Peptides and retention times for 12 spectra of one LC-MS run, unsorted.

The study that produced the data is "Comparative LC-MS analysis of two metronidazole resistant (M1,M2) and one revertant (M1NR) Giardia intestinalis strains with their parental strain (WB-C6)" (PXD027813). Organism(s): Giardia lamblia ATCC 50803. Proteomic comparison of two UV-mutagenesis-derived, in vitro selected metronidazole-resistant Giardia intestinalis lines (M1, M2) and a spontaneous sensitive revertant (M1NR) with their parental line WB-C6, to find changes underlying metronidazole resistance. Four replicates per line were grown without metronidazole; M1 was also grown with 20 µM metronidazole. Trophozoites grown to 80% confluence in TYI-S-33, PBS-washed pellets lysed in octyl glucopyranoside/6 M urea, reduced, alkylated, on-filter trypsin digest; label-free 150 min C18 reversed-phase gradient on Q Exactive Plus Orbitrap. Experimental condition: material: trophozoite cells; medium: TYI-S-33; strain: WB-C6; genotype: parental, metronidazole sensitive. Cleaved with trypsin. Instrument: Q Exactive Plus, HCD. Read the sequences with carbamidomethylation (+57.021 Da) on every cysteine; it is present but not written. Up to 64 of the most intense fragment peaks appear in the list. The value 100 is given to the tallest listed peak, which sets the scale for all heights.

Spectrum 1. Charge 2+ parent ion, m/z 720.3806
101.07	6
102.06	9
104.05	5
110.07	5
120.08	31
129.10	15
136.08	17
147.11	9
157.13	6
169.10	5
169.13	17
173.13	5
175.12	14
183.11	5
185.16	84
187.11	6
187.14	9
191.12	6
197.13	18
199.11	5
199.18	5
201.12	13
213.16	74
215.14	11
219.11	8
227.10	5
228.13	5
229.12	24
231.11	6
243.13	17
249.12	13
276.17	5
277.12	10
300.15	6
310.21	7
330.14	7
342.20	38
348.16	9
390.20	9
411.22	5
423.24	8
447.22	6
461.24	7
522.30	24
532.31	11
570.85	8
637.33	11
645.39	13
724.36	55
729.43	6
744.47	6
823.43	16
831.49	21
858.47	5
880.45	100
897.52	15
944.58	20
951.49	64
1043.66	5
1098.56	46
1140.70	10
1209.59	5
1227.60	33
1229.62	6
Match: VLEFAGVSDVFTR
Assignment confidence: 99%
Peak identities: {"175.12": "y1 +R", "276.17": "y2 +T", "423.24": "y3 +F", "522.30": "y4 +V", "637.33": "y5 +D", "724.36": "y6 +S", "823.43": "y7 +V", "880.45": "y8 +G", "951.49": "y9 +A", "1098.56": "y10 +F", "1227.60": "y11 +E", "213.16": "b2 +VL", "342.20": "b3 +E", "1209.59": "y11-H2O", "185.16": "a2", "169.10": "int. VS-H2O", "187.11": "int. VS", "191.12": "int. FA-CO", "215.14": "int. LE-CO", "219.11": "int. FA", "228.13": "int. AGV", "231.11": "int. FT-H2O", "243.13": "int. LE", "249.12": "int. FT", "277.12": "int. EF", "330.14": "int. EFA-H2O", "348.16": "int. EFA", "390.20": "int. LEF", "461.24": "int. LEFA", "102.06": "E immonium", "120.08": "F immonium"}
Elution time: 91.0 minutes

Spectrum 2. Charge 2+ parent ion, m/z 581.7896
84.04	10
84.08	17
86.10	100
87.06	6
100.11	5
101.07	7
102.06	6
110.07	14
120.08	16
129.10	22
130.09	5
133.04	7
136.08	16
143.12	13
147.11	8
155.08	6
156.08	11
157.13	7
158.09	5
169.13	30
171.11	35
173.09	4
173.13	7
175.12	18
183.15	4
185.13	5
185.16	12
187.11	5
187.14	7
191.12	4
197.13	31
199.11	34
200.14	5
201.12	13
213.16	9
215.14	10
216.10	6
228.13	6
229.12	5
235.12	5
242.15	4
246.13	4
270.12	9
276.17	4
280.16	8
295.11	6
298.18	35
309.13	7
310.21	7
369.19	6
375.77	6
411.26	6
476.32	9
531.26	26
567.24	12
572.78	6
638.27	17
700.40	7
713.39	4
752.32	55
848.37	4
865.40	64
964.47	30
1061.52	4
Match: TPVLNACMTR
Assignment confidence: 99%
Peak identities: {"175.12": "y1 +R", "276.17": "y2 +T", "567.24": "y4 +CM", "638.27": "y5 +A", "752.32": "y6 +N", "865.40": "y7 +L", "964.47": "y8 +V", "1061.52": "y9 +P", "531.26": "y9²⁺", "199.11": "b2 +TP", "298.18": "b3 +V", "411.26": "b4 +L", "158.09": "y1-NH3", "848.37": "y7-NH3", "280.16": "b3-H2O", "171.11": "a2", "572.78": "parent-H2O²⁺", "169.13": "int. PV-CO", "185.16": "int. VL-CO", "197.13": "int. PV", "200.14": "int. LN-CO", "213.16": "int. VL", "228.13": "int. LN", "310.21": "int. PVL", "86.10": "L/I immonium", "87.06": "N immonium", "133.04": "C(cam) immonium"}
Elution time: 43.3 minutes

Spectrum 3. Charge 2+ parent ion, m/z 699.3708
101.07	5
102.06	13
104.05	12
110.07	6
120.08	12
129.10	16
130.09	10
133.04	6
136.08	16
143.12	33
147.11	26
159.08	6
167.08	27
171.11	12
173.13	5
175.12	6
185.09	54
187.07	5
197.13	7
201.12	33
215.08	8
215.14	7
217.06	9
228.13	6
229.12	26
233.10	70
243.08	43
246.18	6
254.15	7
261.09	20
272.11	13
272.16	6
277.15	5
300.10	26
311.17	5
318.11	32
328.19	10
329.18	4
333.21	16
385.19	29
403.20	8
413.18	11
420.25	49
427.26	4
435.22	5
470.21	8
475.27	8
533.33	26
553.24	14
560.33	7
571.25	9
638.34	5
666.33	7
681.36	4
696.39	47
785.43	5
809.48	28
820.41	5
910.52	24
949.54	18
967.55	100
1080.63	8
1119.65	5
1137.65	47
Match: EMGLGTLYISSVK
Assignment confidence: 99%
Peak identities: {"147.11": "y1 +K", "246.18": "y2 +V", "333.21": "y3 +S", "420.25": "y4 +S", "533.33": "y5 +I", "696.39": "y6 +Y", "809.48": "y7 +L", "910.52": "y8 +T", "967.55": "y9 +G", "1080.63": "y10 +L", "1137.65": "y11 +G", "261.09": "b2 +EM", "318.11": "b3 +G", "129.10": "y1-H2O", "130.09": "y1-NH3", "949.54": "y9-H2O", "475.27": "y9-H2O²⁺", "1119.65": "y11-H2O", "560.33": "y11-H2O²⁺", "243.08": "b2-H2O", "300.10": "b3-H2O", "413.18": "b4-H2O", "470.21": "b5-H2O", "571.25": "b6-H2O", "102.06": "a1", "233.10": "a2", "143.12": "int. GL-CO", "159.08": "int. GT", "171.11": "int. GL", "173.13": "int. IS-CO", "197.13": "int. TL-H2O", "201.12": "int. IS", "215.14": "int. TL", "228.13": "int. GLG", "254.15": "int. LGT-H2O", "272.16": "int. LGT", "277.15": "int. LY", "329.18": "int. GLGT", "435.22": "int. GTLY", "104.05": "M immonium", "136.08": "Y immonium"}
Elution time: 79.6 minutes

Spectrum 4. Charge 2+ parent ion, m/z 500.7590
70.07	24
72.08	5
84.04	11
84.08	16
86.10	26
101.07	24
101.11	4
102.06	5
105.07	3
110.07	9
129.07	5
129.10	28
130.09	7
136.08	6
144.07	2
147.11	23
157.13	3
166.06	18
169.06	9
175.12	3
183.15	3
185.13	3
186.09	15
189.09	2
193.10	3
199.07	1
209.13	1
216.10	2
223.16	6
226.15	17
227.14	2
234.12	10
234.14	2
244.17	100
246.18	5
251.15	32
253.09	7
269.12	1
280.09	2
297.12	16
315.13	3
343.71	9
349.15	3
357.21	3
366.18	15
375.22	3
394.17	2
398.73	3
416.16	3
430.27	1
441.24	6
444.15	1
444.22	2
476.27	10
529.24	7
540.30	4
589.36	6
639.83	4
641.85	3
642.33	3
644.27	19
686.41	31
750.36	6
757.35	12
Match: IHDYIDPK
Assignment confidence: 99%
Peak identities: {"147.11": "y1 +K", "244.17": "y2 +P", "750.36": "y6", "444.22": "y7²⁺ +H", "251.15": "b2 +IH", "366.18": "b3 +D", "529.24": "b4 +Y", "642.33": "b5 +I", "757.35": "b6 +D", "129.10": "y1-H2O", "130.09": "y1-NH3", "226.15": "y2-H2O", "227.14": "y2-NH3", "223.16": "a2", "253.09": "int. HD", "416.16": "int. HDY", "70.07": "P immonium", "84.08": "K-NH3 immonium", "86.10": "L/I immonium", "101.11": "K immonium", "110.07": "H immonium", "136.08": "Y immonium"}
Probable second peptide in the scan: EGQPLTEVK/2 at m/z 500.77, with y2 246.18, b3 315.13, y3 375.22, y4 476.27, y5 589.36, y6 686.41
Elution time: 28.1 minutes

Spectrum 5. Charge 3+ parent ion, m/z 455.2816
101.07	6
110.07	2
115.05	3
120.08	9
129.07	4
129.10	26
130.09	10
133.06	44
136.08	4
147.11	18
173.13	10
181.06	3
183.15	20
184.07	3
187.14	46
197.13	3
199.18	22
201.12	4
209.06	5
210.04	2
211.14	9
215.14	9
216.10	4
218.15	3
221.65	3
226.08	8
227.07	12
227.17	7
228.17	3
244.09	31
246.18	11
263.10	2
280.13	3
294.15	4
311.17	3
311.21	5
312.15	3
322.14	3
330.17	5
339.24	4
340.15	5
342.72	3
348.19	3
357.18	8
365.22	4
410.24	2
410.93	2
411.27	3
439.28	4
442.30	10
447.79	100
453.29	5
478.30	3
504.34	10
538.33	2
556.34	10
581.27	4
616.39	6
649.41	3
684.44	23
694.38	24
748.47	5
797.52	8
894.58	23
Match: DQLIPIKNPVVK
Assignment confidence: 99%
Peak identities: {"147.11": "y1 +K", "246.18": "y2 +V", "173.13": "y3²⁺ +V", "442.30": "y4 +P", "221.65": "y4²⁺", "556.34": "y5 +N", "684.44": "y6 +K", "342.72": "y6²⁺", "797.52": "y7 +I", "894.58": "y8 +P", "447.79": "y8²⁺", "504.34": "y9²⁺ +I", "244.09": "b2 +DQ", "357.18": "b3 +L", "129.10": "y1-H2O", "130.09": "y1-NH3", "228.17": "y2-H2O", "439.28": "y8-NH3²⁺", "616.39": "y11-NH3²⁺", "226.08": "b2-H2O", "227.07": "b2-NH3", "340.15": "b3-NH3", "216.10": "a2", "183.15": "int. IP-CO", "197.13": "int. PV", "199.18": "int. LI-CO", "211.14": "int. IP", "227.17": "int. LI", "311.17": "int. NPV", "339.24": "int. PIK", "410.24": "int. NPVV", "649.41": "int. PIKNPV", "101.07": "Q immonium"}
Elution time: 60.7 minutes

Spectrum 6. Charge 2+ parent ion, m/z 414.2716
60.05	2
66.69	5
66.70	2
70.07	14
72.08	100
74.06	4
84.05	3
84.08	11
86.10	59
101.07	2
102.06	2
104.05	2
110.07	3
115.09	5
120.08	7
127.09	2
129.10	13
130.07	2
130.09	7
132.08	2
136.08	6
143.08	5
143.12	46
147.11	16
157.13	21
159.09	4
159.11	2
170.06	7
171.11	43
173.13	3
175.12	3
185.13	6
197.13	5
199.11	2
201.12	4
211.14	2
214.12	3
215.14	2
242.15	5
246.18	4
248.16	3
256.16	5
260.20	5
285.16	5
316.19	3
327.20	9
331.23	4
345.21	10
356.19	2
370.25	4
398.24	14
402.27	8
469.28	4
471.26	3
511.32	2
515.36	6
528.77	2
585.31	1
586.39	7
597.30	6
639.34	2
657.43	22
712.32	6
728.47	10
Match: VAAAIAAIK
Assignment confidence: 99%
Peak identities: {"147.11": "y1 +K", "260.20": "y2 +I", "331.23": "y3 +A", "402.27": "y4 +A", "515.36": "y5 +I", "586.39": "y6 +A", "657.43": "y7 +A", "728.47": "y8 +A", "171.11": "b2 +VA", "242.15": "b3 +A", "129.10": "y1-H2O", "130.09": "y1-NH3", "143.12": "a2", "115.09": "int. AA-CO", "143.08": "int. AA", "157.13": "int. AI-CO", "185.13": "int. AI", "214.12": "int. AAA", "256.16": "int. AAI", "327.20": "int. AAAI", "72.08": "V immonium", "84.08": "K-NH3 immonium", "86.10": "L/I immonium"}
Elution time: 37.3 minutes

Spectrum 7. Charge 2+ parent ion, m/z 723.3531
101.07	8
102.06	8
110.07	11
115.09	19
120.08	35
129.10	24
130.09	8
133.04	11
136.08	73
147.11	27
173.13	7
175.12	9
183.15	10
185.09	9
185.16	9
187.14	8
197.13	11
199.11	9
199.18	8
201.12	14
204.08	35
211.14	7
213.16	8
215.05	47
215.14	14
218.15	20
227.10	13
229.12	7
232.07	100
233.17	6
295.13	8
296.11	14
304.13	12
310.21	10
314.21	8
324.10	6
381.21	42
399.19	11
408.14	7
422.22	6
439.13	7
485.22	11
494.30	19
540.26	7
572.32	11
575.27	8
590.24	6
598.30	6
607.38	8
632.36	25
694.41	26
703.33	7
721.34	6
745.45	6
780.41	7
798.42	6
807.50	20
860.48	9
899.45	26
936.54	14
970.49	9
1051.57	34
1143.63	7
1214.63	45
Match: ACYDELSLIYAK
Assignment confidence: 99%
Peak identities: {"147.11": "y1 +K", "218.15": "y2 +A", "381.21": "y3 +Y", "494.30": "y4 +I", "607.38": "y5 +L", "694.41": "y6 +S", "807.50": "y7 +L", "936.54": "y8 +E", "1051.57": "y9 +D", "1214.63": "y10 +Y", "232.07": "b2 +AC", "129.10": "y1-H2O", "130.09": "y1-NH3", "201.12": "y2-NH3", "204.08": "a2", "296.11": "int. CY-CO", "314.21": "int. LSL", "324.10": "int. CY", "408.14": "int. YDE", "439.13": "int. CYD", "102.06": "E immonium", "133.04": "C(cam) immonium", "136.08": "Y immonium"}
Elution time: 80.0 minutes

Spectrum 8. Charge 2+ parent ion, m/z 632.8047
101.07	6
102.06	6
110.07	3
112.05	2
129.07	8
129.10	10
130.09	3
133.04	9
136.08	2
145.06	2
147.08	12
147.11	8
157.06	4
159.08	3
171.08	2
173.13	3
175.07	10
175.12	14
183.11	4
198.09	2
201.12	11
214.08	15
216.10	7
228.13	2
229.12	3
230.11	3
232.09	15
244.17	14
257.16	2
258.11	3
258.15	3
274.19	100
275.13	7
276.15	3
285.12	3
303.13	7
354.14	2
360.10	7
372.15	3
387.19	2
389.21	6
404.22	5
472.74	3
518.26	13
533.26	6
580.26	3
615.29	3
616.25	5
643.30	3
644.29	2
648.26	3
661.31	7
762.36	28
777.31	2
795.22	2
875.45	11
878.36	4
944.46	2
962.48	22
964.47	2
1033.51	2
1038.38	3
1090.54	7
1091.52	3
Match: SSGASLTQEQEK
Assignment confidence: 99%
Peak identities: {"147.11": "y1 +K", "276.15": "y2 +E", "404.22": "y3 +Q", "533.26": "y4 +E", "661.31": "y5 +Q", "762.36": "y6 +T", "875.45": "y7 +L", "962.48": "y8 +S", "1033.51": "y9 +A", "1090.54": "y10 +G", "175.07": "b2 +SS", "232.09": "b3 +G", "303.13": "b4 +A", "129.10": "y1-H2O", "130.09": "y1-NH3", "258.15": "y2-H2O", "387.19": "y3-NH3", "643.30": "y5-H2O", "644.29": "y5-NH3", "944.46": "y8-H2O", "472.74": "y8-H2O²⁺", "157.06": "b2-H2O", "214.08": "b3-H2O", "285.12": "b4-H2O", "372.15": "b5-H2O", "147.08": "a2", "275.13": "a4", "198.09": "int. SGA-H2O", "216.10": "int. SGA", "101.07": "Q immonium", "102.06": "E immonium"}
Elution time: 17.7 minutes

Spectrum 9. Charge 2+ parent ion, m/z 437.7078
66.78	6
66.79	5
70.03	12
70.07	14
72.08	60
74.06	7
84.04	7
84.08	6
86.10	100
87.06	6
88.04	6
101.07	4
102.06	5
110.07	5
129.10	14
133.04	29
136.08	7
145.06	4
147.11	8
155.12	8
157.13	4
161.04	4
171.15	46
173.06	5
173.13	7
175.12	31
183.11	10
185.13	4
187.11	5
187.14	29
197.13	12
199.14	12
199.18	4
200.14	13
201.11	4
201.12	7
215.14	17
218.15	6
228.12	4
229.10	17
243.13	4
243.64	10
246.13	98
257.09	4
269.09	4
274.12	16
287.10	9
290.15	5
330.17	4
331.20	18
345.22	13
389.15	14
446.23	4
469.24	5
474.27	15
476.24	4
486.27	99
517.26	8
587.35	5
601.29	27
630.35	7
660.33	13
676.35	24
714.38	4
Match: CLDPVDR
Assignment confidence: 99%
Peak identities: {"175.12": "y1 +R", "290.15": "y2 +D", "486.27": "y4 +PV", "243.64": "y4²⁺", "601.29": "y5 +D", "714.38": "y6 +L", "274.12": "b2 +CL", "389.15": "b3 +D", "469.24": "y4-NH3", "133.04": "a1", "246.13": "a2", "197.13": "int. PV", "70.07": "P immonium", "72.08": "V immonium", "86.10": "L/I immonium", "88.04": "D immonium"}
Probable second peptide in the scan: EILADPSK/2 at m/z 436.74, with y1 147.11, b2 243.13, y3 331.20, y4 446.23, y5 517.26, y6 630.35
Elution time: 28.6 minutes

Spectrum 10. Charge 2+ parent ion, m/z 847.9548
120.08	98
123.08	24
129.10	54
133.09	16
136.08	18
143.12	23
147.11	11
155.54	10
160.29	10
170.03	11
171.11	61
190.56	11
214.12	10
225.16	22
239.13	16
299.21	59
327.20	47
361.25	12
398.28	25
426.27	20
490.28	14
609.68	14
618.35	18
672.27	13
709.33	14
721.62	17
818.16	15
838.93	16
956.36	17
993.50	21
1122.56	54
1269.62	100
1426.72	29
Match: GLVGVFEDFLQETLK
Assignment confidence: 99%
Peak identities: {"147.11": "y1 +K", "361.25": "y3 +TL", "490.28": "y4 +E", "618.35": "y5 +Q", "1122.56": "y9", "1269.62": "y10 +F", "171.11": "b2 +GL", "327.20": "b4 +VG", "426.27": "b5 +V", "129.10": "y1-H2O", "143.12": "a2", "299.21": "a4", "398.28": "a5", "120.08": "F immonium"}
Elution time: 135.1 minutes

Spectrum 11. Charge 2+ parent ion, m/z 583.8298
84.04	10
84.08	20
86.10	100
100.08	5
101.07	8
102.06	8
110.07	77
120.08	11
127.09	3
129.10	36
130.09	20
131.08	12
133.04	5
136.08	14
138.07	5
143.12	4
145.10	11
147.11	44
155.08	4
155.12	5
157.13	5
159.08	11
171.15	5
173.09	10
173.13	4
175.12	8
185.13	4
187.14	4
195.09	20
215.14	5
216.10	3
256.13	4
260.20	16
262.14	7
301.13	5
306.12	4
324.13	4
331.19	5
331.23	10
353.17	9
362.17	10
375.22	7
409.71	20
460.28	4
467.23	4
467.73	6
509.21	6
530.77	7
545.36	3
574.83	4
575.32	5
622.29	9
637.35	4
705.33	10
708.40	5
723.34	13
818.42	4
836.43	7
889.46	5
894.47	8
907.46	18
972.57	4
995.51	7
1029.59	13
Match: HGENAITIAIK
Assignment confidence: 99%
Peak identities: {"147.11": "y1 +K", "260.20": "y2 +I", "331.23": "y3 +A", "545.36": "y5 +TI", "972.57": "y9", "1029.59": "y10 +G", "195.09": "b2 +HG", "324.13": "b3 +E", "509.21": "b5 +NA", "622.29": "b6 +I", "723.34": "b7 +T", "362.17": "b7²⁺", "836.43": "b8 +I", "907.46": "b9 +A", "129.10": "y1-H2O", "130.09": "y1-NH3", "306.12": "b3-H2O", "705.33": "b7-H2O", "353.17": "b7-H2O²⁺", "818.42": "b8-H2O", "409.71": "b8-H2O²⁺", "889.46": "b9-H2O", "157.13": "int. AI-CO", "185.13": "int. AI", "187.14": "int. IT-CO", "215.14": "int. IT", "84.04": "E-H2O immonium", "84.08": "K-NH3 immonium", "86.10": "L/I immonium", "102.06": "E immonium", "110.07": "H immonium"}
Elution time: 41.0 minutes

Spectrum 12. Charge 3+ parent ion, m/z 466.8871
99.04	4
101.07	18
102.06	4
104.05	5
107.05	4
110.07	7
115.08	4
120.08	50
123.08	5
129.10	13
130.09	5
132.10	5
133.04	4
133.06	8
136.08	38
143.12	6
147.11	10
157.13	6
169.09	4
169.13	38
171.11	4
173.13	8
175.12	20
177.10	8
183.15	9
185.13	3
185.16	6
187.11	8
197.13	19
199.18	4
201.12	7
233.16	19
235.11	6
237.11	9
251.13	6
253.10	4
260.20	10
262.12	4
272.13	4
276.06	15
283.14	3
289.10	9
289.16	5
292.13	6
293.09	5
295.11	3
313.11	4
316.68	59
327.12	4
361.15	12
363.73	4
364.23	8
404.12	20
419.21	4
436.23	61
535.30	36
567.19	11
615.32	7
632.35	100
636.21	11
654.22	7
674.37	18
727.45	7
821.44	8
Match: DCQYSIPVFNR
Assignment confidence: 99%
Peak identities: {"175.12": "y1 +R", "289.16": "y2 +N", "436.23": "y3 +F", "535.30": "y4 +V", "632.35": "y5 +P", "316.68": "y5²⁺", "276.06": "b2 +DC", "404.12": "b3 +Q", "567.19": "b4 +Y", "654.22": "b5 +S", "272.13": "y2-NH3", "419.21": "y3-NH3", "615.32": "y5-NH3", "636.21": "b5-H2O", "169.13": "int. PV-CO", "173.13": "int. SI-CO", "197.13": "int. PV", "201.12": "int. SI", "262.12": "int. FN", "289.10": "int. CQ", "292.13": "int. QY", "101.07": "Q immonium", "120.08": "F immonium", "133.04": "C(cam) immonium", "136.08": "Y immonium"}
Elution time: 75.0 minutes